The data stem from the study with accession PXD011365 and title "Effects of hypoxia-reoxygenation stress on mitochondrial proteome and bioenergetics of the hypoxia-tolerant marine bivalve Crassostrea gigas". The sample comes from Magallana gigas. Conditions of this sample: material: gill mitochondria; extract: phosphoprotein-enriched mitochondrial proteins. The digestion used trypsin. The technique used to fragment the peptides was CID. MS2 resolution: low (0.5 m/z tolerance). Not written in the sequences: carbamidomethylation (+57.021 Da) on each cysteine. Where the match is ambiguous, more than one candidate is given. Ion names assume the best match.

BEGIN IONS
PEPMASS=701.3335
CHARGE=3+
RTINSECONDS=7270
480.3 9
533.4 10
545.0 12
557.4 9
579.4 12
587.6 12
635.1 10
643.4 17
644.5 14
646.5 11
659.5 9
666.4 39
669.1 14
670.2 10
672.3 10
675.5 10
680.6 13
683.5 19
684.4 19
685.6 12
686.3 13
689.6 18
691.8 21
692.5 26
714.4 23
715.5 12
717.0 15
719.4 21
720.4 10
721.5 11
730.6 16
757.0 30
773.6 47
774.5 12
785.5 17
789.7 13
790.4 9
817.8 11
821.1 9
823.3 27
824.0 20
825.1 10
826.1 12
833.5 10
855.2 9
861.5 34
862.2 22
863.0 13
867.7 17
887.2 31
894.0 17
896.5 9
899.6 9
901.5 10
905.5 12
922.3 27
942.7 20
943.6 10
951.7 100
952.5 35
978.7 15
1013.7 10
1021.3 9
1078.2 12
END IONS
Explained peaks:
480.3	y3 +WFK
643.4	y4 +Y
714.4	y5 +A
785.5	y6 +A
717.0	y11++
773.6	y12++ +L
887.2	y14++ +NI
951.7	y15++ +E
557.4	b5
579.4	b10++
659.5	b11++ +C
730.6	b13++ +AA
978.7	b16++ +YWF
715.5	y5 13C
Top candidate: TVENILKDEDCAAYWFK (0.99)
Modified residues: only the fixed ones
Elemental formula: C95H140N22O30S
Mass error: -1.9 ppm
Share of listed intensity explained: 30%
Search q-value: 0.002
Observed mass: 2100.979 Da